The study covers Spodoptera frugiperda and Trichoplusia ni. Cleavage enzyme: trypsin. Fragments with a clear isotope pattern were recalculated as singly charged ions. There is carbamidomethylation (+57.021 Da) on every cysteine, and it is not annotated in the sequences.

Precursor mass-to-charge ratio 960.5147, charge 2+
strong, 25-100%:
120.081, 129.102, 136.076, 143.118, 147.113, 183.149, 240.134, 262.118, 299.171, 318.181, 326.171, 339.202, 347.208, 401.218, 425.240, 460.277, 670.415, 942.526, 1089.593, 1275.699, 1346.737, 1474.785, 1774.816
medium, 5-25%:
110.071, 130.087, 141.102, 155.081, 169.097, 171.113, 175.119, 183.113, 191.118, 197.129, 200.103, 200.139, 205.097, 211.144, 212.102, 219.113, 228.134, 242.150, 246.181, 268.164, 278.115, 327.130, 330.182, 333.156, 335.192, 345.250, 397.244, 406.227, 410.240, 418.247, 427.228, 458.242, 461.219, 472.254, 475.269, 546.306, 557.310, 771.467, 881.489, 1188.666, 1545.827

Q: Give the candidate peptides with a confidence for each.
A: FGGIAGAASVFGNTPIDVVK
Confidence in the match: firm
Not ruled out: none

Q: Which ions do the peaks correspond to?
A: y6 at 670.415, b3 at 262.118, y10 at 1089.593, imm(F) at 120.081, y9 at 942.526, y12 at 1275.699, internal-PID at 326.171, y1 at 147.113, y13 at 1346.737, internal-PIDV at 425.240, y15 at 1474.785, y1-H2O at 129.102, internal-GGIA at 299.171, y4 at 460.277, internal-GGI at 228.134, b2 at 205.097, y16 at 1545.827, y11 at 1188.666, y2 at 246.181, internal-GIA at 242.150, y7 at 771.467, y1-NH3 at 130.087, y3 at 345.250, internal-AGA at 200.103

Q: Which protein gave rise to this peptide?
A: Citrate transport protein (LOC118274561, A0A2H1V868, Spodoptera frugiperda), residues 233 to 252.

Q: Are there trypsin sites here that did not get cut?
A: The peptide contains none.

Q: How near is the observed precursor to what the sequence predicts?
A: Error -0.2 ppm vs. calculated m/z 960.5149.

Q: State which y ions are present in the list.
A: y1, y2, y3, y4, y6, y7, y9, y10, y11, y12, y13, y15 and y16.